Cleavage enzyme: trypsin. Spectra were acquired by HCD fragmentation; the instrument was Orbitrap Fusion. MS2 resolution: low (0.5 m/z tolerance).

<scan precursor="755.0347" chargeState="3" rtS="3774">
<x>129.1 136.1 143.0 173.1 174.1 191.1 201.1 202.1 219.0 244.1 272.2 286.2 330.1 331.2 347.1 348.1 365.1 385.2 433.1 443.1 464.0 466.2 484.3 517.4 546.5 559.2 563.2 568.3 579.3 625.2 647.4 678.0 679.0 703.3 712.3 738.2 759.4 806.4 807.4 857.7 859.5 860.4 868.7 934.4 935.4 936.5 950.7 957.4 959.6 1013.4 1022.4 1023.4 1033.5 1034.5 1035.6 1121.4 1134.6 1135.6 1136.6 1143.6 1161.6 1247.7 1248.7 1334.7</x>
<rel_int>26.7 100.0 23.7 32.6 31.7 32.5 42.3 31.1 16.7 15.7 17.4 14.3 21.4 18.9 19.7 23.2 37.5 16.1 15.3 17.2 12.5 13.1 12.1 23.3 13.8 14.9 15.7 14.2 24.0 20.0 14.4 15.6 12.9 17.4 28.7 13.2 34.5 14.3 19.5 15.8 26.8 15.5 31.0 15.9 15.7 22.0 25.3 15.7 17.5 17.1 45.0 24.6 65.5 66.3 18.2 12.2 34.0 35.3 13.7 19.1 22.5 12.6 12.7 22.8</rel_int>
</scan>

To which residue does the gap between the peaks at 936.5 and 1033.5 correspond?
The gap amounts to 97.0; the matching residue is proline (P) at residue mass 97.1.

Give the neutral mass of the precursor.
Neutral mass = 3 × (m/z − 1.00728) = 2262.082 Da.

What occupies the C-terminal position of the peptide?
R, arginine.

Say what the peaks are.
y3+ +YKR 466.2 | y4+ +L 579.3 | y7+ +LED 936.5 | y8+ +P 1033.5 | y8++ 517.4 | y9+ +T 1134.6 | y10+ +I 1247.7 | y11+ +S 1334.7 | y12++ +A 703.3 | y16++ 868.7 | b3+ +NSY 365.1 | y2-NH3+ 286.2 | y6-NH3+ 806.4 | y16-H2O++ 859.5 | b3-H2O+ 347.1 | b6-NH3+ 625.2 | b3-NH3+ or y5++ 348.1 | imm(Y) 136.1

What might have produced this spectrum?
NSYYGGESASITPLEDLYKR
Estimated probability: 99%
Other possibilities: -

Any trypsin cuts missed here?
Yes, 1; the enzyme did not cut after K19.